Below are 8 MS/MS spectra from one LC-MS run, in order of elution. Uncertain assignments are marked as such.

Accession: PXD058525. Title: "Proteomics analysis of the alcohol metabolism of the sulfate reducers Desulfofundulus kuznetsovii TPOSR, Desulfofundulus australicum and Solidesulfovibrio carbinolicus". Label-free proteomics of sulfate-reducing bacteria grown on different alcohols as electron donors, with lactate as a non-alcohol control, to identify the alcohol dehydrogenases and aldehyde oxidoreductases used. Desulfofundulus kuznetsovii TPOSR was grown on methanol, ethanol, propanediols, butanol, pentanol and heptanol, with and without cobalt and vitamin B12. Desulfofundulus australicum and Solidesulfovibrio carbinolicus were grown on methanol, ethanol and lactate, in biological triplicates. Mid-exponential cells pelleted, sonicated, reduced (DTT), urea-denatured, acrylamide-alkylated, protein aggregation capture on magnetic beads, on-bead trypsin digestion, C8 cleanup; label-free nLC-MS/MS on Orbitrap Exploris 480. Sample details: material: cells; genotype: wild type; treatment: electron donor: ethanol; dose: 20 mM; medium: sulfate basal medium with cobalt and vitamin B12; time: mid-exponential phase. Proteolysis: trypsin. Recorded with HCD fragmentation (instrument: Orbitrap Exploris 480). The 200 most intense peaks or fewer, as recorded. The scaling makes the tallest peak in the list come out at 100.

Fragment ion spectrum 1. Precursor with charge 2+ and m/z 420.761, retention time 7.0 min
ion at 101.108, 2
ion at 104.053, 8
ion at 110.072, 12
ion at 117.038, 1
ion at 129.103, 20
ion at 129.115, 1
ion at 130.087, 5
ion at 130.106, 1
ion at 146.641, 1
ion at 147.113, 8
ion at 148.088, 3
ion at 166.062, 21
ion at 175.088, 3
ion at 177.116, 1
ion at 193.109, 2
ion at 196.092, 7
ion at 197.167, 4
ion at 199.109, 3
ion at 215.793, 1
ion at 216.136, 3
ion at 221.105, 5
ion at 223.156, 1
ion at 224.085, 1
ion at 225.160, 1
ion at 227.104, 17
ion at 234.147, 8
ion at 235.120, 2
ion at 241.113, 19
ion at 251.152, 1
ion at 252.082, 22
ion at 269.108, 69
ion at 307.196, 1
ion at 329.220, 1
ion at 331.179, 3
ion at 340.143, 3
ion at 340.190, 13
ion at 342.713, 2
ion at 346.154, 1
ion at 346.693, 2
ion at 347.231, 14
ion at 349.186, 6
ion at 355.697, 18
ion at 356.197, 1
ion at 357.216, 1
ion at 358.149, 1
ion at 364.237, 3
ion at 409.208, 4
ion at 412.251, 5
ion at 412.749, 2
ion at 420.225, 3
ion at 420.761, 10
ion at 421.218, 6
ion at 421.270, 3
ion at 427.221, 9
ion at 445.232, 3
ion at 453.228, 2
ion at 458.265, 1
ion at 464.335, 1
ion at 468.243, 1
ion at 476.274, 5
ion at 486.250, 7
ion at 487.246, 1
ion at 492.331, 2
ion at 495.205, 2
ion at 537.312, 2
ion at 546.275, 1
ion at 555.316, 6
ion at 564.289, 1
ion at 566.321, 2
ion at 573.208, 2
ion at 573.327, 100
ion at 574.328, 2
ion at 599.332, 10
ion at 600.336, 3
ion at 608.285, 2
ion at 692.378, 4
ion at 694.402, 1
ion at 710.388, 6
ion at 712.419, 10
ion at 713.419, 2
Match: no reliable match
A peptide near this m/z would explain some peaks: MHPELSK/2 at m/z 421.22, with y1 147.113, y2 234.147, b2 269.108, y3 347.231, y4 476.274, b4 495.205, y5 573.327, b5 608.285, y6 710.388

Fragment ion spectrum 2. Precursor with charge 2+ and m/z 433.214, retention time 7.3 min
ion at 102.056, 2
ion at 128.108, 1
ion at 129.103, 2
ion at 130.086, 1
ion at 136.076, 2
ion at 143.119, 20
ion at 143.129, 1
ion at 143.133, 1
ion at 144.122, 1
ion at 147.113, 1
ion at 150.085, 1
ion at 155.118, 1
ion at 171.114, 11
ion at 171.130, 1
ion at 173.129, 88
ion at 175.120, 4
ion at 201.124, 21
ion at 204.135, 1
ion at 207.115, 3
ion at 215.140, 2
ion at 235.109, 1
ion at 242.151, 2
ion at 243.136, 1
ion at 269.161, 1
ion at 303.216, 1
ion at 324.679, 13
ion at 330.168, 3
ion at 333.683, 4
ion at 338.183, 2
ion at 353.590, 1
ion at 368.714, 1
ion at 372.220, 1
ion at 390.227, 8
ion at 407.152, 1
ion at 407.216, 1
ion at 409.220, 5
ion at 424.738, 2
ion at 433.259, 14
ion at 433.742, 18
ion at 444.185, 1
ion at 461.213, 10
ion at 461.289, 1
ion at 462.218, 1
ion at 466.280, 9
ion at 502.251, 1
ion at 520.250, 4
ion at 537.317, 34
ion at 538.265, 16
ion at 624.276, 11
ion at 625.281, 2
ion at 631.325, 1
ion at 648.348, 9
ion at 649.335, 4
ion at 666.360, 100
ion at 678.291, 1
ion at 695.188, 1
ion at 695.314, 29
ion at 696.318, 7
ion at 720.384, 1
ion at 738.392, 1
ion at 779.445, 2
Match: AVAYGNDR
ID confidence: 70%
Lower-ranked matches: none found
Annotation:
136.076,imm. Y
143.119,a2
144.122,a2 M+1
171.114,b2
175.120,y1
242.151,b3
444.185,y4-NH3
461.213,y4
462.218,y4 M+1
624.276,y5
625.281,y5 M+1
678.291,y6-NH3
695.314,y6
696.318,y6 M+1
Likely co-fragmented peptide: SLEAYRK/2 at m/z 433.74, with y1 147.113, b2 201.124, y2 303.216, b3 330.168, y3 466.280, y4 537.317, y5 666.360, y6 779.445

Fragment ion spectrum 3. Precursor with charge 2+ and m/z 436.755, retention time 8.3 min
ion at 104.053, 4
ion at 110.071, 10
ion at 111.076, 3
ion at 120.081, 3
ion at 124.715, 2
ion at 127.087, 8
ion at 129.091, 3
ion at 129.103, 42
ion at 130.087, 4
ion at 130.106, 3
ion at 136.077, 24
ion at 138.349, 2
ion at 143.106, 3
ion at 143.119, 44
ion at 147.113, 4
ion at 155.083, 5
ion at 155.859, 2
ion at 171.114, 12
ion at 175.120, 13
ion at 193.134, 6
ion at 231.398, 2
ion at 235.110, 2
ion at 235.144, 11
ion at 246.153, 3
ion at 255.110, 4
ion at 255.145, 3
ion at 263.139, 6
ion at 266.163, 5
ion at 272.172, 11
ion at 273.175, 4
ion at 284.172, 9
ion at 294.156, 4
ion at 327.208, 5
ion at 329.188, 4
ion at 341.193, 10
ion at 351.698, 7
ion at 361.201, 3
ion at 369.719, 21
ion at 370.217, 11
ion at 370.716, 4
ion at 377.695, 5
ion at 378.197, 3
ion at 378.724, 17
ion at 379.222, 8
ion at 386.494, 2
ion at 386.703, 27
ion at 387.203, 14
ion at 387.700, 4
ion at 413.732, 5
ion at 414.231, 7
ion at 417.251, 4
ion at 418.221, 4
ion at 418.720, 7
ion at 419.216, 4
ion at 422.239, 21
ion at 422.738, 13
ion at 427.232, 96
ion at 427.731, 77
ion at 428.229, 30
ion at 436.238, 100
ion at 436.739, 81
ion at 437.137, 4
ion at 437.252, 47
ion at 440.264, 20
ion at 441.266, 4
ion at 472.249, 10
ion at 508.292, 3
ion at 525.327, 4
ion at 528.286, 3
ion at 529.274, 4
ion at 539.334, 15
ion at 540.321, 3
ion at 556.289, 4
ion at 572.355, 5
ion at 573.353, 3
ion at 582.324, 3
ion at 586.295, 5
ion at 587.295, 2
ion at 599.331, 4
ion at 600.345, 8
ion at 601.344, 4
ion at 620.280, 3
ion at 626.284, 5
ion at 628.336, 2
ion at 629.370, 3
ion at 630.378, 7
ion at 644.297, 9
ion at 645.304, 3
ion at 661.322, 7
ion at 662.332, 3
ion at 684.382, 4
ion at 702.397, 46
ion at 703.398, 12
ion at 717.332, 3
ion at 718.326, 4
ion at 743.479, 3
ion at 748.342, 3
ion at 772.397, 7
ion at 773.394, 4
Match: AVYVVGHK
ID confidence: 95%
Lower-ranked matches: none found
Modified residues: none
Annotation:
110.071,imm. H
111.076,imm. H M+1
129.103,y1-H2O
130.087,y1-NH3
130.106,y1-H2O M+1
136.077,imm. Y
143.119,a2
147.113,y1
171.114,b2
266.163,y2-H2O
284.172,y2
294.156,int(VGH)
341.193,y3
351.698,y6++
440.264,y4
441.266,y4 M+1
539.334,y5
702.397,y6
703.398,y6 M+1

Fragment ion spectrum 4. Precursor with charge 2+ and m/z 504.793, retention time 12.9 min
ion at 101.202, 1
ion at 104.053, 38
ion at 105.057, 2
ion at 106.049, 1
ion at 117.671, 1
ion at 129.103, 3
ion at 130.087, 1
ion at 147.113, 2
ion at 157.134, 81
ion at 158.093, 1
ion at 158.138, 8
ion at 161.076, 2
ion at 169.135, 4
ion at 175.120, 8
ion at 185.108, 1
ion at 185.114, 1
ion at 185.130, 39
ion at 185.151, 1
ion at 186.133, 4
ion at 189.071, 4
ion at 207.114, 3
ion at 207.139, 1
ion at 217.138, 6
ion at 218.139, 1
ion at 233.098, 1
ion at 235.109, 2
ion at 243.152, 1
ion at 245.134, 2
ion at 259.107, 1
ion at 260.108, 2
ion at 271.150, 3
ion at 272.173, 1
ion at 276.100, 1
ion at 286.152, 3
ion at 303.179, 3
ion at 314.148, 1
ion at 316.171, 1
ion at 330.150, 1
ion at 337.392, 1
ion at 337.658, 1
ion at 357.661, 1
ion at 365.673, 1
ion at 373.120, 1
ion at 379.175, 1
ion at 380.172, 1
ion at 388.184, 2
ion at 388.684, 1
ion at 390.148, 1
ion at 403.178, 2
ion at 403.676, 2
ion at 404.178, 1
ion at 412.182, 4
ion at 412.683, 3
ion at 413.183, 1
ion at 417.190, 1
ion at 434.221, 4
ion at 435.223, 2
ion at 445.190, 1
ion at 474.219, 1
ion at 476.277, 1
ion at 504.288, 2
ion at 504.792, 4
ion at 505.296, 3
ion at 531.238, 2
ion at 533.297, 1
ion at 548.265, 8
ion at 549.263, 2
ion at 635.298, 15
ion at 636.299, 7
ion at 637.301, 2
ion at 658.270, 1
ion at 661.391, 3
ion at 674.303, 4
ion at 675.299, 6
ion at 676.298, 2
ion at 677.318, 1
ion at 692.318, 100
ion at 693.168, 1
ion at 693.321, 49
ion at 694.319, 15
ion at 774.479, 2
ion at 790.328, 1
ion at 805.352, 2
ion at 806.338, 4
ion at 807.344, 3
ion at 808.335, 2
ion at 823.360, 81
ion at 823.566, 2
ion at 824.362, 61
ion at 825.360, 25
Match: SFIKGESLK
ID confidence: 65%
Lower-ranked matches: none found
Annotation:
129.103,y1-H2O
130.087,y1-NH3
147.113,y1
207.114,a2
235.109,b2
476.277,y4
504.792,precursor++
505.296,precursor++ M+1
533.297,y5
661.391,y6
774.479,y7
Likely co-fragmented peptide: ALMGSNMQR/2 at m/z 504.24, with y1 175.120, b2 185.130, y2 303.179, b3 316.171, y3 434.221, y4 548.265, y5 635.298, y6 692.318, y7 823.360

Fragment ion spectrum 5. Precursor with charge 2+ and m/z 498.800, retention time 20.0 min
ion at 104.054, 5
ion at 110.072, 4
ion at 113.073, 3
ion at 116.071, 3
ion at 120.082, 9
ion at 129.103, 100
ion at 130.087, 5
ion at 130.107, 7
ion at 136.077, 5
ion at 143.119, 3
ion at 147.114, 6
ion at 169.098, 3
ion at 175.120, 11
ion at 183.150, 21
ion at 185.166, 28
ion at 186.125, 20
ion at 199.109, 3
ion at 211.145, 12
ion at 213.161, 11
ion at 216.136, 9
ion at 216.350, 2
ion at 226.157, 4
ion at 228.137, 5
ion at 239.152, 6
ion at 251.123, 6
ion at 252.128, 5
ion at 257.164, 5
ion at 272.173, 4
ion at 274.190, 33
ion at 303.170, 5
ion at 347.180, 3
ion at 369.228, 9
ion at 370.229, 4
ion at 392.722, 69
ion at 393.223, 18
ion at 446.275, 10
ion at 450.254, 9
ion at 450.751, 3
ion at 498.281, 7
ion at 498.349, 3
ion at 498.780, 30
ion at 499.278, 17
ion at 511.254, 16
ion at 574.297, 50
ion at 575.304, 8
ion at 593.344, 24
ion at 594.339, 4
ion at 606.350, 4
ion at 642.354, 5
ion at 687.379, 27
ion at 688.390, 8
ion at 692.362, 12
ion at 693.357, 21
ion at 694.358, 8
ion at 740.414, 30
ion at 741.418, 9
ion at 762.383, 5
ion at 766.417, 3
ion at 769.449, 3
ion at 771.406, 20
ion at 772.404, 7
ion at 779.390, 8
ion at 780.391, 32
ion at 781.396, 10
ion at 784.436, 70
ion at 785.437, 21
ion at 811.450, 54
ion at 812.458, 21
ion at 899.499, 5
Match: VLPLGQDVR
ID confidence: 85%
Lower-ranked matches: none found
Modified residues: none
Annotation:
175.120,y1
185.166,a2
213.161,b2
257.164,y2-NH3
274.190,y2
392.722,y7++
393.223,y7++ M+1
511.254,int(PLGQD)
574.297,y5
575.304,y5 M+1
687.379,y6
784.436,y7
785.437,y7 M+1

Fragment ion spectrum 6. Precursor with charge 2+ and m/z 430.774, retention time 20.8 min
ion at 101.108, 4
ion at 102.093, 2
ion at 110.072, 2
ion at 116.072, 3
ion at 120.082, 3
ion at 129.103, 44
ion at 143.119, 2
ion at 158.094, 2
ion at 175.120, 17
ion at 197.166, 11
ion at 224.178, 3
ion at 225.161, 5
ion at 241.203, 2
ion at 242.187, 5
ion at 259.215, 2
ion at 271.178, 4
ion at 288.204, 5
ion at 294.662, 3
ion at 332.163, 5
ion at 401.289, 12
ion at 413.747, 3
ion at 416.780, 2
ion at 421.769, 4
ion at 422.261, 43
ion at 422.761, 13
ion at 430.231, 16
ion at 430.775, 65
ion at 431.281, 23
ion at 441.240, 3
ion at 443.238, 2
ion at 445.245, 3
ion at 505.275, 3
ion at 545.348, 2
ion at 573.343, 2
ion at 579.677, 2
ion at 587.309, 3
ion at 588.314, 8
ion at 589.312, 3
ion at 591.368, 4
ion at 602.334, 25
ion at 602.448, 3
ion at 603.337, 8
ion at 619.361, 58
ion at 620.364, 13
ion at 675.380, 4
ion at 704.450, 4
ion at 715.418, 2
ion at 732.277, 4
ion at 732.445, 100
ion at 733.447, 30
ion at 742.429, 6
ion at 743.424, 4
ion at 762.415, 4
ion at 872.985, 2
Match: KLMSLIR
ID confidence: 90%
Lower-ranked matches: none found
Modified residues: none
Annotation:
101.108,a1
158.094,y1-NH3
175.120,y1
224.178,b2-H2O
225.161,b2-NH3
242.187,b2
271.178,y2-NH3
288.204,y2
332.163,int(LMS)
401.289,y3
421.769,precursor-H2O++
422.261,precursor-NH3++
422.761,precursor-NH3++ M+1
430.775,precursor++
443.238,b4-NH3
545.348,a5
573.343,b5
602.334,y5-NH3
603.337,y5-NH3 M+1
619.361,y5
620.364,y5 M+1
715.418,y6-NH3
732.445,y6
733.447,y6 M+1

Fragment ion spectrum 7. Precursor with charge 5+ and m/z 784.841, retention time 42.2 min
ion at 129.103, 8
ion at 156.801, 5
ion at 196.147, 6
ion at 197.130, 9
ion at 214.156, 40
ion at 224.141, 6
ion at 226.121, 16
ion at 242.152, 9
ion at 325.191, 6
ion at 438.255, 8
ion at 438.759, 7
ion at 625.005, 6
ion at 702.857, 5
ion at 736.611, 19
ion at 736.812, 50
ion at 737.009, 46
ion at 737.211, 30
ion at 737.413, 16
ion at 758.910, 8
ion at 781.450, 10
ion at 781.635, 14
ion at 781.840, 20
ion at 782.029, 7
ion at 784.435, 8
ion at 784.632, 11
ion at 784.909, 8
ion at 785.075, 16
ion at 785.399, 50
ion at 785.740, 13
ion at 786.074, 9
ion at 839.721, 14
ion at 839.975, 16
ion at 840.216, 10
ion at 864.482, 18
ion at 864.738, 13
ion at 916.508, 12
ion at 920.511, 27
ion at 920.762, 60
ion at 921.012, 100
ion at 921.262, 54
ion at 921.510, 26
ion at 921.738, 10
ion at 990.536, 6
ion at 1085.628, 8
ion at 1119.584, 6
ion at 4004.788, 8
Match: not identified

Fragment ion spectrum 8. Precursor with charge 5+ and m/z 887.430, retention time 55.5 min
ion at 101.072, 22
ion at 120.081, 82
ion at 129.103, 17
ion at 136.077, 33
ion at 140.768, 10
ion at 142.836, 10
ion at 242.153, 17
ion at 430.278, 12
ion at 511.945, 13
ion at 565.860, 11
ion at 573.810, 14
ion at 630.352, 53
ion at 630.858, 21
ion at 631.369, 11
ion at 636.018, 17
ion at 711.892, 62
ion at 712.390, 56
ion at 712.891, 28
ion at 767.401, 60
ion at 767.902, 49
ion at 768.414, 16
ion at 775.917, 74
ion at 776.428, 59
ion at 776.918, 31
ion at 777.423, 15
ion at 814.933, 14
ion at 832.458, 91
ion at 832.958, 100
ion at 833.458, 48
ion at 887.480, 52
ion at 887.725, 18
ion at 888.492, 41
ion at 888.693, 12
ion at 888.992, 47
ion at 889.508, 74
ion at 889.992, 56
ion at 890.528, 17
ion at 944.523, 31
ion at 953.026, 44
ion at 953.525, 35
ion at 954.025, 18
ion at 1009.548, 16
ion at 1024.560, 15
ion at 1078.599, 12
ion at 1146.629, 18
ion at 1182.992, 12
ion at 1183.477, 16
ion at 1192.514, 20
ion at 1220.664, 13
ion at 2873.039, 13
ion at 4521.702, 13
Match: none found